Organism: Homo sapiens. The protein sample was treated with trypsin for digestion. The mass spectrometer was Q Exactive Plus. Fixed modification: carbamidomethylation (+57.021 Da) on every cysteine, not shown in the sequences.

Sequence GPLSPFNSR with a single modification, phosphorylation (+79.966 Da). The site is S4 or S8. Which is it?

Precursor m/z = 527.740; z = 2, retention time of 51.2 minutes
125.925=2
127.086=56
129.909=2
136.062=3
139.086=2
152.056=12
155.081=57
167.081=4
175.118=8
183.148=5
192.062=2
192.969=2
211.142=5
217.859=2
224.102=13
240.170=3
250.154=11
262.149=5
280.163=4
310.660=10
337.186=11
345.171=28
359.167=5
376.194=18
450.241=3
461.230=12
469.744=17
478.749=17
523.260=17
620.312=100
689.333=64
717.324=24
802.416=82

The observation of y3 at 376.194, y4 at 523.260 and y5 at 620.312 is consistent with S4 and inconsistent with S8. Site assignment: S4 (GPLS[Phospho]PFNSR).

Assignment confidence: 99%
Peak annotations: 175.118 (y1); 262.149 (y2); 376.194 (y3); 523.260 (y4); 620.312 (y5); 310.660 (y5^2+); 155.081 (b2); 359.167 (y3-NH3); 689.333 (y6-H3PO4); 345.171 (y6-H3PO4^2+); 802.416 (y7-H3PO4); 450.241 (y8-H3PO4^2+); 250.154 (b3-H2O); 337.186 (b4-H3PO4); 127.086 (a2); 240.170 (a3); 478.749 (parent-H3PO4^2+); 183.148 (int(PL-CO)); 211.142 (int(PL))